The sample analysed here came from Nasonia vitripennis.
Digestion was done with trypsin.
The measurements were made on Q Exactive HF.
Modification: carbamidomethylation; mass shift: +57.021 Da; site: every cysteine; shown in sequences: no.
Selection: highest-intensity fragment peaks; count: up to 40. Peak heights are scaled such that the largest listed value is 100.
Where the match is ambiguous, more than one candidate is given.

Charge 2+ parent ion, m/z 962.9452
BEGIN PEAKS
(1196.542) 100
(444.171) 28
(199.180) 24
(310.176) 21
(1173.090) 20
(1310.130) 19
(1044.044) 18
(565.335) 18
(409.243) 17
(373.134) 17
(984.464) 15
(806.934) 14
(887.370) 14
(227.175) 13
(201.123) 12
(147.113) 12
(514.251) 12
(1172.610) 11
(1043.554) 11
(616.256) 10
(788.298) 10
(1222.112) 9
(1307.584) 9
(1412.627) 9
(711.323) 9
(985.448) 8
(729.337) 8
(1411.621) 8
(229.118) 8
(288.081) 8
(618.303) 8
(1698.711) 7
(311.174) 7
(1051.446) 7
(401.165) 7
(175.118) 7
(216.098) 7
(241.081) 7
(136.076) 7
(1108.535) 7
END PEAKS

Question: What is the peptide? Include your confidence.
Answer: {"LLDGDSQPDCCVGVVYK": 0.99}

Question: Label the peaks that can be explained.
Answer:
m/z 1196.542: y10
m/z 199.180: a2
m/z 310.176: y2
m/z 565.335: y5
m/z 409.243: y3
m/z 984.464: y8
m/z 227.175: b2
m/z 201.123: int. LD-CO
m/z 147.113: y1
m/z 514.251: b5
m/z 1307.584: y11-NH3
m/z 1412.627: y12 M+1
m/z 711.323: b7-H2O
m/z 729.337: b7
m/z 1411.621: y12
m/z 229.118: int. LD
m/z 288.081: int. DGD
m/z 1698.711: y15
m/z 401.165: int. LDGD
m/z 216.098: int. SQ
m/z 136.076: imm. Y

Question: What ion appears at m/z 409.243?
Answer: m/z 409.243 corresponds to y3, i.e. the last 3 residues (VYK), charge 1+.

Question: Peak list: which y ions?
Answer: y1, y2, y3, y5, y8, y10, y12 and y15.